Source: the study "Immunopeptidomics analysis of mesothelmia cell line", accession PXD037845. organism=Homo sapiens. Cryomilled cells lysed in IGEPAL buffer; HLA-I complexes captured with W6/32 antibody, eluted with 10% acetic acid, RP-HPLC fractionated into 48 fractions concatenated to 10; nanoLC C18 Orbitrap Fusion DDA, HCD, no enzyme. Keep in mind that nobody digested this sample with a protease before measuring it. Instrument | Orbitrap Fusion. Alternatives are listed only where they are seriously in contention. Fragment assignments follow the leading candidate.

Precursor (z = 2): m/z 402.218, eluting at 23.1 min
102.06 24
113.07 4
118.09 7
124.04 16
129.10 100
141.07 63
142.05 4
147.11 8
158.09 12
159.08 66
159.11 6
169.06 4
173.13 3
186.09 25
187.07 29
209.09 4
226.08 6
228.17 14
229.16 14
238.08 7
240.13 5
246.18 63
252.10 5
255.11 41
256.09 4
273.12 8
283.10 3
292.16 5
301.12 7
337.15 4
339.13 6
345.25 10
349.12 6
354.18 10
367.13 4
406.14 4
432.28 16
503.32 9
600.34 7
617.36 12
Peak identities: Imm-E at 102.06, y1 at 118.09, a2 at 159.08, b2-18 at 169.06, b2 at 187.07, y2-18 at 228.17, y2-17 at 229.16, y2 at 246.18, a3 at 273.12, b3-18 at 283.10, b3 at 301.12, y3 at 345.25, y4 at 432.28, y5 at 503.32, y6-17 at 600.34, y6 at 617.36
Suggested sequence: GENASVKV, probability 99%
Mods: none | Chemical formula: C33H58N10O13 | Explained intensity: 46% | Bonds covered: 6 of 7 | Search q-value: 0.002 | Measured neutral mass: 802.421 Da | Residues whose order the peaks leave open: G1-E2